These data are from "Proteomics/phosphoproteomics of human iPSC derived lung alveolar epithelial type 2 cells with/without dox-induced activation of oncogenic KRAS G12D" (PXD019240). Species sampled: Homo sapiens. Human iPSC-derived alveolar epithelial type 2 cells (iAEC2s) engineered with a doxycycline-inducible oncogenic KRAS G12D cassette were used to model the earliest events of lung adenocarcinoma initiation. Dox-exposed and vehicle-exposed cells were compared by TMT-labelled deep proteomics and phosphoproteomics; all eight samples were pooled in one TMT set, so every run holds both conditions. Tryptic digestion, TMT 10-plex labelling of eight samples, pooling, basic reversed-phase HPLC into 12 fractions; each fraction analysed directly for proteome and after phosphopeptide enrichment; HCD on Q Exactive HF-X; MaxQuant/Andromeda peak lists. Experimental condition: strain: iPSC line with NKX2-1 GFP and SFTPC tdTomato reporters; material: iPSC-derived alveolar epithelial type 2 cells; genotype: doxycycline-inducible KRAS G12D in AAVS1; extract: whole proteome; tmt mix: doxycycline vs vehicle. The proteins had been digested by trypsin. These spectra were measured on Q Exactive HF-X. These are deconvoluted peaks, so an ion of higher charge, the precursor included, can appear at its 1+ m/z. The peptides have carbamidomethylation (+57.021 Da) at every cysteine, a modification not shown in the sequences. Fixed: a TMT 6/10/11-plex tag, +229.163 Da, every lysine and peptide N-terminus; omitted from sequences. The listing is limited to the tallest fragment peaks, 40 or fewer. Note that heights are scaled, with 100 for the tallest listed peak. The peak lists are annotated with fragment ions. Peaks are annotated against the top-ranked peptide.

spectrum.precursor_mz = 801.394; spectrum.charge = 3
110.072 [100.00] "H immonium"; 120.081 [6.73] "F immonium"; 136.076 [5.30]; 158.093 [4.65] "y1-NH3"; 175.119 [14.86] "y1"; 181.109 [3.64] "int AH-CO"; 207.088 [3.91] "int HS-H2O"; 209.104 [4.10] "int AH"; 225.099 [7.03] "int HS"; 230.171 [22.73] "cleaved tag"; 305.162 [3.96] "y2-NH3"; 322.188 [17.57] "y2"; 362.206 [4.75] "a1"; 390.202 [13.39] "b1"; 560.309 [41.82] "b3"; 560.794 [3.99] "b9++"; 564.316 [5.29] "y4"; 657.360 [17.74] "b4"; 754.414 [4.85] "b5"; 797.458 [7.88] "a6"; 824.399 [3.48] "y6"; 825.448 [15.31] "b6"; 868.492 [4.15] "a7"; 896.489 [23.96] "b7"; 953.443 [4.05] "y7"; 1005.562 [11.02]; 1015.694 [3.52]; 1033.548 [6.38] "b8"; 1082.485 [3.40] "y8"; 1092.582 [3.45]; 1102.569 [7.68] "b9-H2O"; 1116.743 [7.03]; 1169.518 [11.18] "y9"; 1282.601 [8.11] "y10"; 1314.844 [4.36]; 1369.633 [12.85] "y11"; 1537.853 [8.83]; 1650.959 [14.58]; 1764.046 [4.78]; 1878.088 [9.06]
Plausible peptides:
* CLGPPAAHSLSEEMELEFR (prob. 99%)
Monoisotopic mass: 2401.1609 Da
Intensity explained: 84%
Backbone bonds with an ion: 15 of 18
Protein match: Prolyl 3-hydroxylase 1 (P3H1, Q32P28)
Position in protein: 123-141
Taxon: Homo sapiens
Measured neutral mass: 2401.160 Da
Residues whose order the peaks leave open: L2-G3, M14-E15, L16-E17